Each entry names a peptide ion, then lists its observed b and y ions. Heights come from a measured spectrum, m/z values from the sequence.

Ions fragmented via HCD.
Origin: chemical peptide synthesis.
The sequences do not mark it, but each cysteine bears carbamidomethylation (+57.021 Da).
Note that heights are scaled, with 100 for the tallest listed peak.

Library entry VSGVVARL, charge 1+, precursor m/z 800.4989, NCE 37
187.108|11 = b2
244.129|81 = b3
288.203|11 = y2
343.198|100 = b4
359.240|11 = y3
442.266|13 = b5
458.309|7 = y4
513.303|6 = b6
669.404|33 = b7

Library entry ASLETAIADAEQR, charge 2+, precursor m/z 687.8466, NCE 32
159.076|4 = b2
175.119|11 = y1
272.160|6 = b3
303.178|18 = y2
401.203|9 = b4
432.220|6 = y3
502.251|6 = b5
503.257|41 = y4
573.288|9 = b6
618.284|41 = y5
686.372|3 = b7
689.321|100 = y6
802.405|94 = y7
873.442|64 = y8
974.490|88 = y9
1103.533|31 = y10
1216.617|2 = y11

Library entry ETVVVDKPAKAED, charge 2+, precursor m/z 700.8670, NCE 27
231.098|38 = b2
263.087|10 = y2
330.166|97 = b3
334.124|17 = y3
379.706|1 = y7^2+
429.234|81 = b4
437.219|3 = y8^2+
462.219|13 = y4
470.261|1 = b9^2+
486.753|14 = y9^2+
528.303|22 = b5
533.257|4 = y5
534.308|3 = b10^2+
536.288|56 = y10^2+
569.827|22 = b11^2+
585.822|69 = y11^2+
630.309|71 = y6
634.348|58 = b12^2+
636.346|21 = y12^2+
643.330|22 = b6
758.404|45 = y7
771.425|5 = b7
873.431|80 = y8
939.515|8 = b9
972.500|100 = y9
1067.609|13 = b10
1071.568|58 = y10
1138.647|7 = b11
1170.636|12 = y11

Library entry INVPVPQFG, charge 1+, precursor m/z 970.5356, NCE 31
228.134|24 = b2
327.203|14 = b3
351.166|5 = y3
424.255|12 = b4
448.219|100 = y4
523.324|6 = b5
547.287|2 = y5
644.340|12 = y6
743.409|2 = y7

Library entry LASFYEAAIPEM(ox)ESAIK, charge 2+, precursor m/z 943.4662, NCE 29
147.113|2 = y1
185.128|6 = b2
272.160|7 = b3
331.234|2 = y3
418.266|5 = y4
419.229|2 = b4
547.309|2 = y5
694.344|5 = y6
711.335|3 = b6
782.372|7 = b7
823.387|2 = y7
853.409|10 = b8
920.439|100 = y8
966.493|2 = b9
1033.523|22 = y9
1104.561|20 = y10
1175.598|18 = y11
1304.640|15 = y12
1467.704|9 = y13

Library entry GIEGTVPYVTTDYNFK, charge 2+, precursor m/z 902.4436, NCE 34
147.113|8 = y1
171.113|28 = b2
294.181|19 = y2
300.155|14 = b3
357.177|3 = b4
408.224|20 = y3
458.225|7 = b5
571.287|44 = y4
624.301|4 = y10^2+
686.314|15 = y5
787.362|25 = y6
888.410|38 = y7
987.478|23 = y8
1150.542|14 = y9
1247.594|100 = y10
1346.663|7 = y11

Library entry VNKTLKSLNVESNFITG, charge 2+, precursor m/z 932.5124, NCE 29
177.087|12 = y2
214.119|17 = b2
290.171|7 = y3
342.214|10 = b3
443.261|11 = b4
556.345|19 = b5
613.859|10 = b11^2+
657.375|11 = b12^2+
684.440|16 = b6
714.396|68 = b13^2+
787.930|100 = b14^2+
844.473|35 = b15^2+
884.556|13 = b8
894.996|13 = b16^2+
998.599|10 = b9
1097.668|23 = b10
1226.710|23 = b11
1313.742|11 = b12
1427.785|12 = b13
1574.854|8 = b14

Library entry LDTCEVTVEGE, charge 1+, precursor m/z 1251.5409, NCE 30
229.118|29 = b2
330.166|62 = b3
334.124|18 = y3
490.197|89 = b4
619.239|100 = b5
718.308|62 = b6
819.355|26 = b7
918.424|20 = b8